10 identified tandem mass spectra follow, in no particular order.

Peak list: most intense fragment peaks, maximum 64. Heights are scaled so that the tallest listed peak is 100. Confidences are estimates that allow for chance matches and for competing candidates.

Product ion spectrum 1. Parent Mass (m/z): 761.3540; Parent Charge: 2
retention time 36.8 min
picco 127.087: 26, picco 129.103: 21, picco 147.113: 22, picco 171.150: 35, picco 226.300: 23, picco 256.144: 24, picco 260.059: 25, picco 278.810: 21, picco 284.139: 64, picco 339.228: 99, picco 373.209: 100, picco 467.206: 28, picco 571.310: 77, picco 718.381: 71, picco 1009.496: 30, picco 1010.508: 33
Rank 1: GDGPWYQFPTPEK [0.90]
Precursor mass error: -0.1 ppm
Backbone bonds with an ion: 5 of 12
Residues the ladder does not order: G1-W5, Y6-Q7, P9-T10, P11-E12
Fragment ions:
mz,ion
147.11,y1
373.21,y3
571.31,y5
718.38,y6
1009.50,y8
129.10,y1-18
256.14,internal PW-28
284.14,internal PW
1010.51,y8+i

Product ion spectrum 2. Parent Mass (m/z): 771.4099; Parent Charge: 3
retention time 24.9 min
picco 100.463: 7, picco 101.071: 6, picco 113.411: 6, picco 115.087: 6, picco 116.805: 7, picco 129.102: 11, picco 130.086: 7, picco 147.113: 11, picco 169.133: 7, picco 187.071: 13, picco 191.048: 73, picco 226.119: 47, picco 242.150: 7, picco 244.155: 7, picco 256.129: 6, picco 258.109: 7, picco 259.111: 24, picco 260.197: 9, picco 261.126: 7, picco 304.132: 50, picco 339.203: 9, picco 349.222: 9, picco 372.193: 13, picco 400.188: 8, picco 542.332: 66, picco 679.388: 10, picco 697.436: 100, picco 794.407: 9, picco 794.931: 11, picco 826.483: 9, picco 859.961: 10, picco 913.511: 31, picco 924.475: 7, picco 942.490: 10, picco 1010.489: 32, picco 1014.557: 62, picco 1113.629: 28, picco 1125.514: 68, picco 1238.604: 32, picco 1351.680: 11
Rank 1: ADAPQIQSSTSLVTSEPVTRPK [0.90]
Precursor mass error: +2.6 ppm
Backbone bonds with an ion: 9 of 21
Residues the ladder does not order: A1-D2, P4-Q7, S8-L12, P17-P21
Fragment ions:
mz,ion
147.11,y1
697.44,y6
349.22,y6(2+)
826.48,y7
913.51,y8
1014.56,y9
1113.63,y10
794.93,y15(2+)
187.07,b2
258.11,b3
129.10,y1-18
130.09,y1-17
339.20,internal PQI
101.07,imm. Q

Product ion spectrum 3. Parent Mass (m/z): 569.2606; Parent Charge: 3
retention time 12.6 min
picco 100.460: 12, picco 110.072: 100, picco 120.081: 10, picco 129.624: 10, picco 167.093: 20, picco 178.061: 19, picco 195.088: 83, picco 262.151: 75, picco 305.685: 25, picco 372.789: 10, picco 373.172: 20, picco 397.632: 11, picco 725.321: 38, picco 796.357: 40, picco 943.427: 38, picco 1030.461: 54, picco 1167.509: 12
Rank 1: GHSASVHSFAFSNDSR [0.90]
Precursor mass error: -0.3 ppm
Backbone bonds with an ion: 7 of 15
Residues the ladder does not order: G1-H2, S3-V6, F11-D14, S15-R16
Fragment ions:
mz,ion
262.15,y2
725.32,y6
796.36,y7
943.43,y8
1030.46,y9
1167.51,y10
195.09,b2
373.17,b8-18(2+)
167.09,a2
110.07,imm. H
120.08,imm. F

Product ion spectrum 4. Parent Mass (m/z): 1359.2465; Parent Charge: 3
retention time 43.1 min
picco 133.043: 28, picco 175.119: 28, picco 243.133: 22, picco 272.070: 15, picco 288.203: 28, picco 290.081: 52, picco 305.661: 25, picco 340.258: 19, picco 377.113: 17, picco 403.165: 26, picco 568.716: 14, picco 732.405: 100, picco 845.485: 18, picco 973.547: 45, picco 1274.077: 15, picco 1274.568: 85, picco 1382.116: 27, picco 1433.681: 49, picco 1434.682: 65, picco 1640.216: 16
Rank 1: LEC(+57.02)ESAC(+57.02)TEAYSQPDEQYAC(+57.02)HLGC(+57.02)QDQLPFAELR [0.90]
Precursor mass error: +1.2 ppm
Backbone bonds with an ion: 9 of 33
Residues the ladder does not order: L1-E2, E4-Q13, P14-L22, G23-D26, P29-E32
Fragment ions:
mz,ion
175.12,y1
288.20,y2
732.41,y6
845.49,y7
973.55,y8
1433.68,y12
1274.08,y21(2+)
243.13,b2
403.17,b3
272.07,internal EC(+57.02)-18
290.08,internal EC(+57.02)
377.11,internal C(+57.02)ES
133.04,imm. C(cam)
1434.68,y12+i

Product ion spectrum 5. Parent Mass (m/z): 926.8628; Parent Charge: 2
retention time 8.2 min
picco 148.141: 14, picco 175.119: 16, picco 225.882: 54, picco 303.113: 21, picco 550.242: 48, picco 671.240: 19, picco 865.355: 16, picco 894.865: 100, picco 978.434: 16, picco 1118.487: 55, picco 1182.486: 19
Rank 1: AC(+57.02)AC(+57.02)AHGM(+15.99)LAEDGASC(+57.02)R [0.90]
Precursor mass error: -0.5 ppm
Backbone bonds with an ion: 6 of 16
Residues the ladder does not order: A1-A3, C4-H6, G7-M8, A10-D12, G13-C16
Fragment ions:
mz,ion
175.12,y1
550.24,y5
865.36,y8
978.43,y9
1182.49,y11
303.11,b3
671.24,b6
1118.49,y11-64
894.87,parent-64(2+)

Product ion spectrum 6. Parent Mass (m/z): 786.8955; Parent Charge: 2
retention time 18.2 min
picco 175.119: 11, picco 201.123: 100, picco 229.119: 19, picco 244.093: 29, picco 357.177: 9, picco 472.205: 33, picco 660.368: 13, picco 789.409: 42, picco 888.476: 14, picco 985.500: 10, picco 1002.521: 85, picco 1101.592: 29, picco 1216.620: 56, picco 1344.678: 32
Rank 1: DIQDVNVEEEKVR [0.99]
Precursor mass error: -1.7 ppm
Backbone bonds with an ion: 8 of 12
Residues the ladder does not order: D1-I2, E9-V12
Fragment ions:
mz,ion
175.12,y1
660.37,y5
789.41,y6
888.48,y7
1002.52,y8
1101.59,y9
1216.62,y10
1344.68,y11
229.12,b2
357.18,b3
472.21,b4
985.50,y8-17
201.12,a2
244.09,internal QD

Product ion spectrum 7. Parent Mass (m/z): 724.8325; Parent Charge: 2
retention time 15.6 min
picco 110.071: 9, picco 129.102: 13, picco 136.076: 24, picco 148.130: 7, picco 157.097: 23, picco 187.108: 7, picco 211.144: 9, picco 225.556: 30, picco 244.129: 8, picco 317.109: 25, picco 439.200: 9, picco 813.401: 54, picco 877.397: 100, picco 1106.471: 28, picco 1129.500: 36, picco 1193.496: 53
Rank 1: VGVSGGDPEDM(+15.99)EIK [0.90]
Precursor mass error: +0.3 ppm
Backbone bonds with an ion: 4 of 13
Residues the ladder does not order: V1-G2, G5-D7, P8-K14
Fragment ions:
mz,ion
877.40,y7
439.20,y7(2+)
1106.47,y10
1193.50,y11
157.10,b2
813.40,y7-64
1129.50,y11-64
129.10,a2
187.11,internal VS
244.13,internal GVS
317.11,internal SGGD

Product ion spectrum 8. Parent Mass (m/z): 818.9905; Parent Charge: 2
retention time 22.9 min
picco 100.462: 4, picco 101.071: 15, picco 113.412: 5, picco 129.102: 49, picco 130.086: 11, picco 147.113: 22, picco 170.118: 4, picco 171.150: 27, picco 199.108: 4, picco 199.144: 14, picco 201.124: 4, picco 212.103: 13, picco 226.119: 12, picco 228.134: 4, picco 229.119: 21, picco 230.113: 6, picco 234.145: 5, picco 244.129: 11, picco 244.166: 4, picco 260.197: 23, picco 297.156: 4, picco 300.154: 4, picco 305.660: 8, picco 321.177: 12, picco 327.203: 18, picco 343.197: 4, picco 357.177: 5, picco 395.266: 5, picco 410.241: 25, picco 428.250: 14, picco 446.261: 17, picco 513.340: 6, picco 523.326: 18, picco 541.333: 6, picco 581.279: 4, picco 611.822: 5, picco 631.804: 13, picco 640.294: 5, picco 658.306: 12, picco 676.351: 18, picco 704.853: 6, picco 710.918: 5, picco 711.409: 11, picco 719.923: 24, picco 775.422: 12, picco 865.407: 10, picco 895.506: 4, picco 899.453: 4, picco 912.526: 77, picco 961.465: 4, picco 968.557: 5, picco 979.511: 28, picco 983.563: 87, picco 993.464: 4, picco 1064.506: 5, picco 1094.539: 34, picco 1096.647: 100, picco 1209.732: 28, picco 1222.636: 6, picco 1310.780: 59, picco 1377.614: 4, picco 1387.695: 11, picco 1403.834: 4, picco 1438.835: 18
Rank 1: VVQTLLAPRPLQSSK [0.99]
Precursor mass error: -0.5 ppm
Backbone bonds with an ion: 9 of 14
Residues the ladder does not order: P8-Q12
Fragment ions:
mz,ion
147.11,y1
234.15,y2
321.18,y3
912.53,y8
983.56,y9
1096.65,y10
1209.73,y11
1310.78,y12
1438.84,y13
719.92,y13(2+)
199.14,b2
327.20,b3
428.25,b4
541.33,b5
1403.83,b13
129.10,y1-18
130.09,y1-17
895.51,y8-17
710.92,y13-18(2+)
711.41,y13-17(2+)
410.24,b4-18
523.33,b5-18
171.15,a2
513.34,a5
212.10,internal QT-18
228.13,internal VQ
230.11,internal QT
343.20,internal QTL
395.27,internal LLAP
101.07,imm. Q

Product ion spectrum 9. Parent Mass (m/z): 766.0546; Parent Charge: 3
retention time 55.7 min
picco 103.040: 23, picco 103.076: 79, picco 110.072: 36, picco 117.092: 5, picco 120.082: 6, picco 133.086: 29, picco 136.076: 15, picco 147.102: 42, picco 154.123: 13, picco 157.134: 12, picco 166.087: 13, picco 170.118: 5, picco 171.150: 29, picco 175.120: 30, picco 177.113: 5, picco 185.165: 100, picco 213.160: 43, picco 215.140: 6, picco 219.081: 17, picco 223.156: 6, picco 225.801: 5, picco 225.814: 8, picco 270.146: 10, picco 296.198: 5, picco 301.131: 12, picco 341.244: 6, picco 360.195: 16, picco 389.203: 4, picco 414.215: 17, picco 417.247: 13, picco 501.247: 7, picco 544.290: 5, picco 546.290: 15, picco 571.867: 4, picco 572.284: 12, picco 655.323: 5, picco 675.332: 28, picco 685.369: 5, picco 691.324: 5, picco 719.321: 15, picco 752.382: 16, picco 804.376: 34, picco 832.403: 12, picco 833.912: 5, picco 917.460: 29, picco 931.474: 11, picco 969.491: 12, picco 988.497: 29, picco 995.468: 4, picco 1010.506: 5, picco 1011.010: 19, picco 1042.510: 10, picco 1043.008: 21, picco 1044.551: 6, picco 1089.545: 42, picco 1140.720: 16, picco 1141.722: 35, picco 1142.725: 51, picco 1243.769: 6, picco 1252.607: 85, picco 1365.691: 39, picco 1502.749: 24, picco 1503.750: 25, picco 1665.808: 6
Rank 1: LVM(+15.99)ASLYHIYTALEEEIER [0.99]
Precursor mass error: -1.6 ppm
Backbone bonds with an ion: 14 of 18
Residues the ladder does not order: L1-V2, A4-L6, I17-E18
Fragment ions:
mz,ion
175.12,y1
417.25,y3
546.29,y4
675.33,y5
804.38,y6
917.46,y7
988.50,y8
1089.55,y9
1252.61,y10
1365.69,y11
1502.75,y12
1665.81,y13
1042.51,y17(2+)
213.16,b2
360.20,b3
931.47,b8
1044.55,b9
1010.51,y17-64(2+)
296.20,b3-64
185.17,a2
219.08,internal M(+15.99)A
301.13,internal YH
414.22,internal LYH
501.25,internal SLYH
110.07,imm. H
136.08,imm. Y
1043.01,y17(2+)+i
1503.75,y12+i

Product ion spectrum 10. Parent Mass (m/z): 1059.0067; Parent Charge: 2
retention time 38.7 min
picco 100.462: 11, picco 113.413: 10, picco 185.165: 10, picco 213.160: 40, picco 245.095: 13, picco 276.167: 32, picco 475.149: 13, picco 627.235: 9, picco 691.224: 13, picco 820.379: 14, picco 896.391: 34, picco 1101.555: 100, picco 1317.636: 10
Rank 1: LVLPM(+15.99)DDSEPALNSLDDTR [0.90]
Precursor mass error: -0.3 ppm
Backbone bonds with an ion: 6 of 18
Residues the ladder does not order: L1-V2, P4-D7, S8-E9, P10-L12, N13-D17, T18-R19
Fragment ions:
mz,ion
276.17,y2
820.38,y7
1101.56,y10
1317.64,y12
896.39,y16(2+)
213.16,b2
185.17,a2
245.10,internal PM(+15.99)
475.15,internal PM(+15.99)DD
691.22,internal PM(+15.99)DDSE

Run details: Species of origin: Mus musculus. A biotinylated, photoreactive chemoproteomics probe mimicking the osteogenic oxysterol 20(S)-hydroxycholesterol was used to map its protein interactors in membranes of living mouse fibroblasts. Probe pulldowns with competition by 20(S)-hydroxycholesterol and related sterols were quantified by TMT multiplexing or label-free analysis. The sample: strain: NIH3T3; material: cell lysate; extract: biotinylated 20(S)-hydroxycholesterol probe pulldown. Proteolysis: trypsin. Fragmented using HCD.